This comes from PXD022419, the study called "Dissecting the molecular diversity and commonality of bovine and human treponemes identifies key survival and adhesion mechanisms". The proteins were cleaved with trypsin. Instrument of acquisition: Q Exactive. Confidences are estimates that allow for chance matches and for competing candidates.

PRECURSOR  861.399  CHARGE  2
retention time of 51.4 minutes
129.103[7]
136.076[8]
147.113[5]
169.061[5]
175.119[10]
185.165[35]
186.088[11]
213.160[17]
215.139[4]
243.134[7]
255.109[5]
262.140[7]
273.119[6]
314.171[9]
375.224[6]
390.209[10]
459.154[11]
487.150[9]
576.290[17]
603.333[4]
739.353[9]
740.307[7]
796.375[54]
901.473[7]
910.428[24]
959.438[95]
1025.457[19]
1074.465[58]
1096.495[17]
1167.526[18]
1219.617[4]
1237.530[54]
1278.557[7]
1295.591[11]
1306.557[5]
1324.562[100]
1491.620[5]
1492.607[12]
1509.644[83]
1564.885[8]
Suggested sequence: IVGQSYDYGYWNTR
Probability: 0.99
Competing matches: none
Formula: C79H108N20O24 | Calculated mass: 1720.7845 Da | Matched intensity: 75% | Bonds covered: 10 of 13 | Protein match: Flagellar hook-associated protein 1 (flgK, A0A0B7GSY7) | Residues: 84-97 | Observed mass: 1720.783 Da | Order taken from the database: I1-V2, G3-Q4, N12-T13
Fragment matches:
- immonium Y, 136.076
- y1, 175.119
- a2, 185.165
- int. GQ, 186.088
- b2, 213.160
- int. GQS-H2O, 255.109
- int. GQS, 273.119
- y3, 390.209
- y4, 576.290
- y5, 739.353
- y6, 796.375
- y7, 959.438
- y8, 1074.465
- y9, 1237.530
- y10-H2O, 1306.557
- y10, 1324.562
- y12-H2O, 1491.620
- y12-NH3, 1492.607
- y12, 1509.644